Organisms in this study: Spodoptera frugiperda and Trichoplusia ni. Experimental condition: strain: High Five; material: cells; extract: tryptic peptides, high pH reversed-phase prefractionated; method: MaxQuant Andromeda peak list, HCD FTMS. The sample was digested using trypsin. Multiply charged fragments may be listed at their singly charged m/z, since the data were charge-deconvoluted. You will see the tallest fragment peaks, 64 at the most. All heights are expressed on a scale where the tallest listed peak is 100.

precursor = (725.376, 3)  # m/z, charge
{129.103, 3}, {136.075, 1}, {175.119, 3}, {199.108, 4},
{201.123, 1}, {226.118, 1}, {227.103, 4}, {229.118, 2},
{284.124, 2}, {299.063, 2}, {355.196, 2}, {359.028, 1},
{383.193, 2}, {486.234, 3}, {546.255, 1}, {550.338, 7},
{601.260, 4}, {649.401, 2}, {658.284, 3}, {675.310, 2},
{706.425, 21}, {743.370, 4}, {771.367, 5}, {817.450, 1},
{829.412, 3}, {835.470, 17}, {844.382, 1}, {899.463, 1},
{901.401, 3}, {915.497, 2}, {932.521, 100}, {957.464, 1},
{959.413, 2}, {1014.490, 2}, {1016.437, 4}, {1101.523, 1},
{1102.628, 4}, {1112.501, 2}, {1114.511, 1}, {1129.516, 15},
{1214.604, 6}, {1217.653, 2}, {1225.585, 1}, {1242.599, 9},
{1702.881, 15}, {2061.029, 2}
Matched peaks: y_1 +R = 175.119 | y_4 +YVL = 550.338 | y_5 +V = 649.401 | y_6 +G = 706.425 | y_7 +E = 835.470 | y_8 +P = 932.521 | y_10 +GL = 1102.628 | y_11 +D = 1217.653 | y_15 = 1702.881 | y_18 +DDK = 2061.029 | b_2 +ID = 229.118 | b_7 = 829.412 | b_8 +Q = 957.464 | b_10 +DG = 1129.516 | b_11 +L = 1242.599 | y_7-H2O = 817.450 | y_8-NH3 = 915.497 | b_11-NH3 = 1225.585 | a_2 = 201.123 | a_10 = 1101.523 | a_11 = 1214.604 | int. PE-CO = 199.108 | int. PE = 227.103 | int. PEG = 284.124 | int. DGLP = 383.193 | int. PPYQ = 486.234 | int. PEGVY = 546.255 | int. PPYQD = 601.260 | int. PPYQDG = 658.284 | Imm-Y = 136.075
Possible sequences: {"IDDKPPYQDGLPEGVYVLR": 0.99}
Calculated monoisotopic mass: 2173.1055 Da
Share of listed intensity explained: 87%
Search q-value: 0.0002
Protein match: Cell cycle control protein 50A-like (LOC113502969, A0A7E5WIL3)
Protein's organism: Trichoplusia ni
Order not fixed by the main ion series: D3-K4, P5-Y7, Y16-L18